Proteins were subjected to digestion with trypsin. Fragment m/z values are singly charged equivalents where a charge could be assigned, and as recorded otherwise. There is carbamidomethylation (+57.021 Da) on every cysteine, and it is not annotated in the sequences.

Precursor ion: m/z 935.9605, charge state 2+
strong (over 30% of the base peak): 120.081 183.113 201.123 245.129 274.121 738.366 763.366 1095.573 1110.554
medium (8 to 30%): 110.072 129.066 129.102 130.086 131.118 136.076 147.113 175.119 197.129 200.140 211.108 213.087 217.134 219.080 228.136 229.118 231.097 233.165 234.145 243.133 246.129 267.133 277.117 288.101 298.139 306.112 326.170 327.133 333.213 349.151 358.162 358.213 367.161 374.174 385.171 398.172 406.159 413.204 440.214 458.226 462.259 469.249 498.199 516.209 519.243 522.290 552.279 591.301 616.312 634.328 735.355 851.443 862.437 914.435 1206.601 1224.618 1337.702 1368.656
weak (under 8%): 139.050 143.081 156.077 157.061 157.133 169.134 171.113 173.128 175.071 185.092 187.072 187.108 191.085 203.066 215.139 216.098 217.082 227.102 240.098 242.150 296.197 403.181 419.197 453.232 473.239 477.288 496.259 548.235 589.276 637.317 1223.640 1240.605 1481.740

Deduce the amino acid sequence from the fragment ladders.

The neutral mass is 1869.906 Da for the 2+ precursor at m/z 935.9605.

y ions read from the C-terminal end; the starting point is water plus a proton (19.018):
y1 147.113: +128.095 = K
y2 234.145: +87.032 = S
y3 333.213: +99.068 = V
y4 462.259: +129.046 = E
y5 591.301: +129.042 = E
y6 738.366: +147.065 = F
y7 851.443: +113.077 = L/I
y9 1095.573: +244.130 = a gap consistent with F + P, or L/I + M
y10 1224.618: +129.045 = E
y11 1337.702: +113.084 = L/I
Beyond the last y ion, up to the whole peptide (MH+): 533.21 = residues not identified by this step

The b-ion series, read from the N-terminus, with a start of 1.007 (one proton):
b2 229.118: +228.111 = a gap consistent with D + L/I, or E + V, or M + P
b4 403.181: +174.063 = a gap consistent with S + S

b 403.181 plus y 1337.702 differs from the neutral mass plus two protons by 131.04 = M

Putting the steps together: <gap 228.111><gap 174.063>MLE<gap 244.130>LFEEVSK. This is not a full sequence. I and L are not distinguished.

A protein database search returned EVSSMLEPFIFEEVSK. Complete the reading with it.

228.111 = EV (calculated 228.111)
174.063 = SS (calculated 174.064)
244.130 = PF (calculated 244.121)
Whole peptide: calculated 1869.907 Da, measured 1869.906.

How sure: confident
Assigned peaks: {"imm(F)": 120.081, "y1-H2O": 129.102, "y1-NH3": 130.086, "y1": 147.113, "a2": 201.123, "b2-H2O": 211.108, "b2": 229.118, "y2": 234.145, "int(SSM-H2O)": 288.101, "b3-H2O": 298.139, "int(SSM)": 306.112, "y3": 333.213, "int(EEV)": 358.162, "int(PFI)": 358.213, "int(MLE)": 374.174, "b4-H2O": 385.171, "b4": 403.181, "int(FEE)": 406.159, "int(SSML)": 419.197, "y4": 462.259, "b5-H2O": 516.209, "int(IFEE)": 519.243, "y5": 591.301, "int(PFIFE)": 634.328, "y6": 738.366, "int(PFIFEE)": 763.366, "y7": 851.443, "y15-H2O++": 862.437, "y9": 1095.573, "y10-H2O": 1206.601, "y10": 1224.618, "y11": 1337.702}